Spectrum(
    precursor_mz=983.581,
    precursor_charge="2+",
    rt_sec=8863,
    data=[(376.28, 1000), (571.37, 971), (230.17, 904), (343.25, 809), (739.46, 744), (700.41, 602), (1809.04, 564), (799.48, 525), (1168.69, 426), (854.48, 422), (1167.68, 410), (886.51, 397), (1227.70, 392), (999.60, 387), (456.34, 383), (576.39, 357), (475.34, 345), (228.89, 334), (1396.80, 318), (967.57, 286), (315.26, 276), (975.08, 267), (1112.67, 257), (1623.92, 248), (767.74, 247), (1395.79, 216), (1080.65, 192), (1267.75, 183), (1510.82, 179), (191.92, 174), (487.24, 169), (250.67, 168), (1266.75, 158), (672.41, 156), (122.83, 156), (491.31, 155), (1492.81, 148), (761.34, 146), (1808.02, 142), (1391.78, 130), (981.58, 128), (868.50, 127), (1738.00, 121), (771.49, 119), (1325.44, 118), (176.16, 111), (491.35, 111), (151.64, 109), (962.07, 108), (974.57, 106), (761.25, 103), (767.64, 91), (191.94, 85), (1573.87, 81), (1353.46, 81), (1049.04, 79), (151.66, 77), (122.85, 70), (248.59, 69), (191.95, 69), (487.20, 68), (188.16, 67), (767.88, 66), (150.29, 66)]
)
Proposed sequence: [TMT6plex]-LIDEVSLIDYTVK[TMT6plex], 0.99
Modifications: a TMT 6/10/11-plex tag on the N-terminus and a TMT 6/10/11-plex tag on K13
Formula: C85[13C]8H154N16[15N]2O27
Calculated monoisotopic mass: 1965.1440 Da
Bond coverage: 12 of 12
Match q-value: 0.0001
Protein: Manganese transport regulator (BWR10_03545, A0A0E3D232)
Organism: Lacticaseibacillus rhamnosus
Observed mass: 1965.147 Da
Fragment assignments: 230.17 -> whole tag; 315.26 -> a1; 343.25 -> b1; 376.28 -> y1; 456.34 -> b2; 475.34 -> y2; 571.37 -> b3; 576.39 -> y3; 672.41 -> a4; 700.41 -> b4; 739.46 -> y4; 771.49 -> a5; 799.48 -> b5; 854.48 -> y5; 868.50 -> b6-H2O; 886.51 -> b6; 967.57 -> y6; 974.57 -> prec-H2O 2+; 975.08 -> prec-NH3 2+; 981.58 -> b7-H2O; 999.60 -> b7; 1080.65 -> y7; 1112.67 -> b8; 1167.68 -> y8; 1168.69 -> y8 iso1; 1227.70 -> b9; 1266.75 -> y9; 1267.75 -> y9 iso1; 1395.79 -> y10; 1396.80 -> y10 iso1; 1492.81 -> y11-H2O; 1510.82 -> y11; 1623.92 -> y12

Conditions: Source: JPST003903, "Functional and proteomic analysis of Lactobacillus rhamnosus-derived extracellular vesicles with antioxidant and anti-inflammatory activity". Taxon: Lacticaseibacillus rhamnosus. Conditions of this sample: strain: BS-Pro-8 (KCTC 15876BP); material: bacterial vesicles (extracellular vesicles and cell-derived vesicles, pooled); method: TMT 6-plex, nano-LC C18, Orbitrap Exploris 480; tmt channels: extracellular vesicles and cell-derived vesicles. Protein cleavage by trypsin. MS/MS fragmentation: HCD.